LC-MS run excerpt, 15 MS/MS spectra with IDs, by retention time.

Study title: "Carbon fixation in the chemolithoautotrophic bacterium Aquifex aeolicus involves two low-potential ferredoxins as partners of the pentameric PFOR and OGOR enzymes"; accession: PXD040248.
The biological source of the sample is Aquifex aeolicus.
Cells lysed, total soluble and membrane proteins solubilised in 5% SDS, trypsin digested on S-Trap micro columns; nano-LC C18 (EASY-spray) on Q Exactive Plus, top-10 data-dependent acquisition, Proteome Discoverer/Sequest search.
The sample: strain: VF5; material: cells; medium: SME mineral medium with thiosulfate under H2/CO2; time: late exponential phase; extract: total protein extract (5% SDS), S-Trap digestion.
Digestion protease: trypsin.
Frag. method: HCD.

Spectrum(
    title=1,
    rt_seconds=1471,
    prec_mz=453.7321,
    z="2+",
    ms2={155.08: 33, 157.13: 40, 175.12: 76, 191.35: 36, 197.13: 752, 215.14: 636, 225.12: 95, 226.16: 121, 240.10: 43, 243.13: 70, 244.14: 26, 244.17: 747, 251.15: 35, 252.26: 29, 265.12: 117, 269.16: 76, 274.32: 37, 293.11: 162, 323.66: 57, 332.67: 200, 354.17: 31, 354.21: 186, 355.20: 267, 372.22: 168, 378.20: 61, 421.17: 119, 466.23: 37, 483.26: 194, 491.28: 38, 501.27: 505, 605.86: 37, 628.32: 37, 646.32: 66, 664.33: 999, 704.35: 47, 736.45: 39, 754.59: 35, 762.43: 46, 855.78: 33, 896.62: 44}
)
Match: EIYEQPK [99%]
Peaks accounted for: y2 244.17; y3 372.22; y4 501.27; y5 664.33; y5++ 332.67; b2 243.13; y2-H2O 226.16; y3-H2O 354.21; y3-NH3 355.20; y4-H2O 483.26; y5-H2O 646.32; y5-H2O++ 323.66; b2-H2O 225.12; a2 215.14; internal-YE-CO 265.12; internal-YE 293.11; internal-YEQ 421.17

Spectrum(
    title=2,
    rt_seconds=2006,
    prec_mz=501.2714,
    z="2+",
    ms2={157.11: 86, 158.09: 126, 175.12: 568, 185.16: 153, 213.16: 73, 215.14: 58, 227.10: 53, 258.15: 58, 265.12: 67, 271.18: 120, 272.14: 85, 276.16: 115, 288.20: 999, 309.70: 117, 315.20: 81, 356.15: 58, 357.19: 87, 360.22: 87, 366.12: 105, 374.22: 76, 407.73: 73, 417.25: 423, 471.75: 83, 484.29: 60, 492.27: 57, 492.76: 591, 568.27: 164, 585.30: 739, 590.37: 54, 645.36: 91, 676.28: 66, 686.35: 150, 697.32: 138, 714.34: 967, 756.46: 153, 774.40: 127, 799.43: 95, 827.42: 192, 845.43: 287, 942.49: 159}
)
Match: RAEIDELR [99%]
Peaks accounted for: y1 175.12; y2 288.20; y3 417.25; y5 645.36; y6 774.40; y7 845.43; b3 357.19; b5 585.30; b6 714.34; b7 827.42; y1-H2O 157.11; y1-NH3 158.09; y2-NH3 271.18; b5-NH3 568.27; b6-NH3 697.32; a6 686.35; a7 799.43; precursor-H2O++ 492.27; precursor-NH3++ 492.76

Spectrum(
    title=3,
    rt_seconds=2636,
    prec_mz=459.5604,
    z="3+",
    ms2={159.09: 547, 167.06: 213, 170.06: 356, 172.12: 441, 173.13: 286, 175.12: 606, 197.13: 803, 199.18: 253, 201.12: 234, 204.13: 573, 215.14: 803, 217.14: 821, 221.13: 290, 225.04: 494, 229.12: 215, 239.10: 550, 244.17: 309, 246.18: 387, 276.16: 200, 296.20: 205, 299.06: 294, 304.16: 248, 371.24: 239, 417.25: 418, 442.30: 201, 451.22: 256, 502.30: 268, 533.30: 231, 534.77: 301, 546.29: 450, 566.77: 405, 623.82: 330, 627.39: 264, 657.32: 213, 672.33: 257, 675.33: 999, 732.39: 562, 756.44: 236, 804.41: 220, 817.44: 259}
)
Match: MLDNM(ox)ENLRPK [90%]
Peaks accounted for: y2 244.17; y5 627.39; y6 756.44; y9++ 566.77; y9-CH4SO++ 534.77; a2 217.14

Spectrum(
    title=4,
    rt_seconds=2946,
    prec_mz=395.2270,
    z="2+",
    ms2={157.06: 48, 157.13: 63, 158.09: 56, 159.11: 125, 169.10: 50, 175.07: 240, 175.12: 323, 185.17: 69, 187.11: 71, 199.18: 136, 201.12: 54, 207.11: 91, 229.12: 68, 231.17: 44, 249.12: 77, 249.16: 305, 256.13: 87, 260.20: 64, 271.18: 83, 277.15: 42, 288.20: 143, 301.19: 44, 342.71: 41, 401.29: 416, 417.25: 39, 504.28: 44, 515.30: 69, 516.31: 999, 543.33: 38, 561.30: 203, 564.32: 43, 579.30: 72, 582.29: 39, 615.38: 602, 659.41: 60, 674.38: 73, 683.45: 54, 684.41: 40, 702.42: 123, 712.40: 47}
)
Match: SSVDILR [99%]
Peaks accounted for: y1 175.12; y2 288.20; y3 401.29; y4 516.31; y5 615.38; y6 702.42; b2 175.07; y1-NH3 158.09; y2-NH3 271.18; y6-H2O++ 342.71; b2-H2O 157.06; b3-H2O 256.13; internal-SV-CO 159.11; internal-SV-H2O 169.10; internal-SV 187.11; internal-DI-CO 201.12; internal-DI 229.12

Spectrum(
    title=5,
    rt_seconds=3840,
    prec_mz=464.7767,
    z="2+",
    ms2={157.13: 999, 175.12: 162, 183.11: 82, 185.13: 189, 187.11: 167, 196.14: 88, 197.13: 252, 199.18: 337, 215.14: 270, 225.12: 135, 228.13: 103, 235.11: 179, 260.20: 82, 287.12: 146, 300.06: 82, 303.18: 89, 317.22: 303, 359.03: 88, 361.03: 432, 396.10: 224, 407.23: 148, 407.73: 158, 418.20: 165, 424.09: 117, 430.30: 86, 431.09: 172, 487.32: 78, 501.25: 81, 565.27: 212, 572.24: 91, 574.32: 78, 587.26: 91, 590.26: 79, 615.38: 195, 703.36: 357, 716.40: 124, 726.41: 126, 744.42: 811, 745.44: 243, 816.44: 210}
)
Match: AIENAIGIK [99%]
Peaks accounted for: y2 260.20; y3 317.22; y4 430.30; y6 615.38; y7 744.42; b2 185.13; y7-H2O 726.41; a2 157.13

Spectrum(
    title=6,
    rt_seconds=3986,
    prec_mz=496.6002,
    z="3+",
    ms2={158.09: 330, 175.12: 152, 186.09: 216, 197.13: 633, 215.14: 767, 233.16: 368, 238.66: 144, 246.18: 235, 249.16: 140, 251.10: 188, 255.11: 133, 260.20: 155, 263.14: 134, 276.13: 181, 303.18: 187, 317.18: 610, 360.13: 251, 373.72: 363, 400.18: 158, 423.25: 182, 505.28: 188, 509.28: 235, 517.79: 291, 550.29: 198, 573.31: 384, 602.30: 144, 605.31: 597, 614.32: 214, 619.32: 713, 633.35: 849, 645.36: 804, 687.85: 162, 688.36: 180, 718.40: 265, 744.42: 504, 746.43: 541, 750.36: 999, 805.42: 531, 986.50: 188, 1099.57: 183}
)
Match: IFQLDDSRPTPAK [90%]
Peaks accounted for: y9 986.50; y10 1099.57; y10++ 550.29; y11++ 614.32; y12++ 687.85; y11-H2O++ 605.31; a2 233.16; y12++ isotope 688.36
Apparently also in the isolation window: HRPIEIVGDQVVK, 3+, precursor 497.29. Ions: y2 246.18; b5 633.35; y6 645.36; y7 744.42; b6 746.43

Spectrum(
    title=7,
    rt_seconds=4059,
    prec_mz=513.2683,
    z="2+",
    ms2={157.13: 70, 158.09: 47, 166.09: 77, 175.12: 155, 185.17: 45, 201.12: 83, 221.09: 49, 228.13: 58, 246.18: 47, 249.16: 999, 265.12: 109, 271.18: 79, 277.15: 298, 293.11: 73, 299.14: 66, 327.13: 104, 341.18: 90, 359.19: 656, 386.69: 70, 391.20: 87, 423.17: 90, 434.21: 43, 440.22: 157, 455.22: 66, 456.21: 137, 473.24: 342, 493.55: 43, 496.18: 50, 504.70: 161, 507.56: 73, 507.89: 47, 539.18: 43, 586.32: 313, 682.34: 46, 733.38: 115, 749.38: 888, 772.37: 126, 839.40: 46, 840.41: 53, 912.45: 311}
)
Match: LYYINPDK [99%]
Peaks accounted for: y3 359.19; y4 473.24; y5 586.32; y6 749.38; y7 912.45; b2 277.15; b3 440.22; y3-H2O 341.18; y4-H2O 455.22; y4-NH3 456.21; a2 249.16; internal-IN 228.13; internal-YY-CO 299.14; internal-YY 327.13; internal-YIN 391.20

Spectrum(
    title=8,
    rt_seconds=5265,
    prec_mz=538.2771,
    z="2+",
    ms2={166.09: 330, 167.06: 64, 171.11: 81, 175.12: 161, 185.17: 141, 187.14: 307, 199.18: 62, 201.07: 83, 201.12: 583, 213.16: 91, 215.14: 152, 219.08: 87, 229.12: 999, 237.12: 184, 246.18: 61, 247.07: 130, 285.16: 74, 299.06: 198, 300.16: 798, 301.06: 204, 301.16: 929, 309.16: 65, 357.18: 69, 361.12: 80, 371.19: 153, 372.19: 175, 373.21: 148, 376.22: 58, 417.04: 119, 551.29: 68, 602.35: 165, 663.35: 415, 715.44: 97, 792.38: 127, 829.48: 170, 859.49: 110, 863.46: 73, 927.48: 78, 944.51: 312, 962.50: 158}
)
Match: MDNLENLVK [90%]
Peaks accounted for: y2 246.18; y5 602.35; y6 715.44; y7 829.48; y8 944.51; b2 247.07; b3 361.12; y8-NH3 927.48; a2 219.08

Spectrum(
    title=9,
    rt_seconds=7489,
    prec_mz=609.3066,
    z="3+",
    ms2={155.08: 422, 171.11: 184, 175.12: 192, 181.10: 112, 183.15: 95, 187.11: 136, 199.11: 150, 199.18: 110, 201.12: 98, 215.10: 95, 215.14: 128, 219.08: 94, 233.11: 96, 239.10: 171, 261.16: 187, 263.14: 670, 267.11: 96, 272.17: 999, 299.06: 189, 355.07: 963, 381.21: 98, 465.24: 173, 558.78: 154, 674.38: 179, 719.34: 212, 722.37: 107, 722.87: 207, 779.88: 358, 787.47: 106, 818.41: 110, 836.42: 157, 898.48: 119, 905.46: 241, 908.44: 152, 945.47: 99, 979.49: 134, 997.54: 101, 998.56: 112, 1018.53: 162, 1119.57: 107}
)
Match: GPIDVLDHATNEVGFGGK [90%]
Peaks accounted for: y3 261.16; y5 465.24; y9 908.44; y10 979.49; y11++ 558.78; y14++ 722.37; y15++ 779.88; y16++ 836.42; b2 155.08; y2-NH3 187.11

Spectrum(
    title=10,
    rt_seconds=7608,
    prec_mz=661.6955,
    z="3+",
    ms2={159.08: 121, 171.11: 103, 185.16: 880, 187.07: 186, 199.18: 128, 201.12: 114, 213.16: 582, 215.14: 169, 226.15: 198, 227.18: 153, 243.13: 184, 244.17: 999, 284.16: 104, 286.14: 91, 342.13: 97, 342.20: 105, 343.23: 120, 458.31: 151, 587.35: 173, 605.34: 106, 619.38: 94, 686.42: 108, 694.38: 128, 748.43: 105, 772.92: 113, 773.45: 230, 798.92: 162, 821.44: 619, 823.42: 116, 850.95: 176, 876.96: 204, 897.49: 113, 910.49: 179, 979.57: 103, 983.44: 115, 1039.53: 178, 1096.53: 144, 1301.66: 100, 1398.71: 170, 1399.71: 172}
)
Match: VLEPPKEIEEAELYVPK [90%]
Peaks accounted for: y2 244.17; y3 343.23; y5 619.38; y6 748.43; y13++ 772.92; y14++ 821.44; b2 213.16; b3 342.20; y2-H2O 226.15; y11-H2O 1301.66; y15-H2O++ 876.96; a2 185.16; internal-LE-CO 215.14; internal-LE 243.13; internal-PPKEIE 694.38

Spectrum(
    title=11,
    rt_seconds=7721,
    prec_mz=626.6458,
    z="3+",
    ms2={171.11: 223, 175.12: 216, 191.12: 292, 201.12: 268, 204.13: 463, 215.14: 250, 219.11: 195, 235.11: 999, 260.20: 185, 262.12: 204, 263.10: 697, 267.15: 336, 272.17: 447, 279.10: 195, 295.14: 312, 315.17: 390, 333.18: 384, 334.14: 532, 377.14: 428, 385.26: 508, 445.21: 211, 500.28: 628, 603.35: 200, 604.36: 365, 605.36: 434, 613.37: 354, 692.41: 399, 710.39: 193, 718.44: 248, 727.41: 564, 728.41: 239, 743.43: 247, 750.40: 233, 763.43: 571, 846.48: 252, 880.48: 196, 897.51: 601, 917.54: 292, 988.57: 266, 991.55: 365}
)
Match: GAYDSGTESIGLNIDIPR [90%]
Peaks accounted for: y1 175.12; y2 272.17; y3 385.26; y4 500.28; y5 613.37; y6 727.41; y8 897.51

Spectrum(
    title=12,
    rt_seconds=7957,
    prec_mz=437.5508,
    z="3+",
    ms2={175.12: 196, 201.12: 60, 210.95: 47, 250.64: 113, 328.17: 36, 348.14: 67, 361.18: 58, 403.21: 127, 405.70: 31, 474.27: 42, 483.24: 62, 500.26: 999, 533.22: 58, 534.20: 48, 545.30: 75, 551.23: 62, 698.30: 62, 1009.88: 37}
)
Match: FSMANFIPPMR [99%]
Peaks accounted for: y1 175.12; y3 403.21; y4 500.26; y4++ 250.64; b5 551.23; b6 698.30; y4-NH3 483.24; b3-H2O 348.14; b5-H2O 533.22; b5-NH3 534.20

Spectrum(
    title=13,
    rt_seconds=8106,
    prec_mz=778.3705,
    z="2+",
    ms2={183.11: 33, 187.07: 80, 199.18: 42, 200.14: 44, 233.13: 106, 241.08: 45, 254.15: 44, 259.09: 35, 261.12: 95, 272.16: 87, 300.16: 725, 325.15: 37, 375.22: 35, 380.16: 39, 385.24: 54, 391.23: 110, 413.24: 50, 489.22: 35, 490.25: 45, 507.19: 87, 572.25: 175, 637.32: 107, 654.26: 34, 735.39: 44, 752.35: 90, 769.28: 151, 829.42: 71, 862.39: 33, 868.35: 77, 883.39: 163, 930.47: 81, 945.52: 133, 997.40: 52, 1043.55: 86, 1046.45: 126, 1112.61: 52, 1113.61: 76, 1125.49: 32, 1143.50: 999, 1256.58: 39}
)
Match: ADLLPYMDFDVEK [99%]
Peaks accounted for: y3 375.22; y4 490.25; y5 637.32; y6 752.35; y7 883.39; y8 1046.45; y9 1143.50; y9++ 572.25; y10 1256.58; b2 187.07; b3 300.16; b4 413.24; y9-H2O 1125.49; a3 272.16; a4 385.24; internal-PY-CO 233.13; internal-PY 261.12; internal-PYMD 507.19; internal-PYMDF 654.26; internal-PYMDFD 769.28

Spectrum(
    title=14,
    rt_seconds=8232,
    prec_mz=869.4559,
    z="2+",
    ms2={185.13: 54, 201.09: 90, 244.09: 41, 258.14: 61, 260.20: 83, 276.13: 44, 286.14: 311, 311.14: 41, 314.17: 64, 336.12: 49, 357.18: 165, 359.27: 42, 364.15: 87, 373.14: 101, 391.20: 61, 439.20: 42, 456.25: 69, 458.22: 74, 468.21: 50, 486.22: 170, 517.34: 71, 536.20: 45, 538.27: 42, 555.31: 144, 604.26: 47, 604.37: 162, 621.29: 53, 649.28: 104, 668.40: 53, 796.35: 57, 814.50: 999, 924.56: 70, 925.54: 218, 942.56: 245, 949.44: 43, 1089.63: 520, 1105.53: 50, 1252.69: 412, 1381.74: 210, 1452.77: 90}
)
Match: GDIAEYFQPISSAVLK [99%]
Peaks accounted for: y2 260.20; y3 359.27; y5 517.34; y6 604.37; y8 814.50; y9 942.56; y10 1089.63; y11 1252.69; y12 1381.74; y13 1452.77; b3 286.14; b4 357.18; b5 486.22; b6 649.28; b7 796.35; y9-NH3 925.54; b5-H2O 468.21; a3 258.14; a6 621.29; internal-IA 185.13; internal-AE 201.09; internal-FQ 276.13; internal-YF 311.14; internal-IAE 314.17; internal-AEY 364.15; internal-YFQ 439.20; internal-PISSA 456.25; internal-PISSAV 555.31

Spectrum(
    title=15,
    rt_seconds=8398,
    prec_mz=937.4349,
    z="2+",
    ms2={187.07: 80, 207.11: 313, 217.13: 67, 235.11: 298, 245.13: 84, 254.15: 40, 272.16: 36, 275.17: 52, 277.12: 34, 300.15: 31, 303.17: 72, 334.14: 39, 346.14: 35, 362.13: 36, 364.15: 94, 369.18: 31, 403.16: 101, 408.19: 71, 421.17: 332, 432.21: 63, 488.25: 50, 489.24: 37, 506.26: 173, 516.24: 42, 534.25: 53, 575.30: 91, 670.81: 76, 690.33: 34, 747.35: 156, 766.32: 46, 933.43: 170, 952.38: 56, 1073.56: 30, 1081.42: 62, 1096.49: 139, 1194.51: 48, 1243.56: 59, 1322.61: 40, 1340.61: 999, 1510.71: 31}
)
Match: SFEGIPFYWGDADELK [99%]
Peaks accounted for: y5 575.30; y6 690.33; y7 747.35; y8 933.43; y9 1096.49; y10 1243.56; y11 1340.61; y11++ 670.81; y13 1510.71; b2 235.11; b3 364.15; b4 421.17; b5 534.25; y11-H2O 1322.61; b3-H2O 346.14; b4-H2O 403.16; b5-H2O 516.24; a2 207.11; a5 506.26; internal-EG 187.07; internal-PF-CO 217.13; internal-PF 245.13; internal-FE 277.12; internal-EGI 300.15; internal-FEG 334.14; internal-PFY 408.19; internal-PFYWGD 766.32